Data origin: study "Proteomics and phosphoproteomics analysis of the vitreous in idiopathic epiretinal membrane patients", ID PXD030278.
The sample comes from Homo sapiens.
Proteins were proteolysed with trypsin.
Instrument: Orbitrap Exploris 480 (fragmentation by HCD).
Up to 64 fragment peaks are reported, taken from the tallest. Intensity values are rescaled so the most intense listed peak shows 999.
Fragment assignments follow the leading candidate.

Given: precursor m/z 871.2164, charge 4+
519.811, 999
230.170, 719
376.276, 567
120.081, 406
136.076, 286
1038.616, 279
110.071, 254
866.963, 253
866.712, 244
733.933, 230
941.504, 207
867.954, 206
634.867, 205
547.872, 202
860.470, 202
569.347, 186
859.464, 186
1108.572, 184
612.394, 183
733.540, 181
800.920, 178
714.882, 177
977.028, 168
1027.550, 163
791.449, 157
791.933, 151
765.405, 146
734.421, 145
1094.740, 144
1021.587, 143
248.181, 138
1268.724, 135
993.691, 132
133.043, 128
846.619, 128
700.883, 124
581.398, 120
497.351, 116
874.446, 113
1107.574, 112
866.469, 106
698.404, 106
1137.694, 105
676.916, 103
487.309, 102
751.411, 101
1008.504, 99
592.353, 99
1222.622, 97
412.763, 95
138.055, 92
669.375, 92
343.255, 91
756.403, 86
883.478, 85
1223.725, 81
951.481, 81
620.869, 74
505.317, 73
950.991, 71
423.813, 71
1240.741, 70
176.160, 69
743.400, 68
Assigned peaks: b7^2 at 519.811; tag ion at 230.170; y1 at 376.276; Imm-F at 120.081; b7 at 1038.616; Imm-H at 110.071; prec-NH3^4 at 866.963; prec-H2O^4 at 866.712; y8^2 at 733.933; y11^2 at 941.504; b9^2 at 634.867; y5^2 at 547.872; b8^2 at 569.347; y10-NH3^2 at 859.464; y6^2 at 612.394; y2 at 733.540; b12^2 at 800.920; b10^2 at 714.882; y12^2 at 977.028; y13^2 at 1027.550; y9^2 at 791.449; b11^2 at 765.405; y5 at 1094.740; b7-NH3 at 1021.587; b9 at 1268.724; y4 at 993.691; Imm-C(cam) at 133.043; y3 at 846.619; b3-NH3 at 581.398; y4^2 at 497.351; b13^2 at 874.446; y14^2 at 1107.574; b8 at 1137.694; y7^2 at 676.916; b15^2 at 1008.504; y16^2 at 1222.622; b5^2 at 412.763; b1 at 343.255; b11-H2O^2 at 756.403; b14^2 at 950.991; y3^2 at 423.813
Leading candidate: (tmt)-LVRPEVDVMC(cam)TAFH(ox)DNEETFLK(tmt)K(tmt)
Est. probability: 99%
Modifications: a TMT 6/10/11-plex tag on the N-terminus, carbamidomethylation on C10, oxidation on H14, a TMT 6/10/11-plex tag on K22 and a TMT 6/10/11-plex tag on K23
Chemical formula: C146[13C]12H252N35[15N]3O45S2
Theoretical neutral mass: 3480.8354 Da
Error: +0.3 ppm
Share of listed intensity explained: 75%
Bonds covered: 18 of 22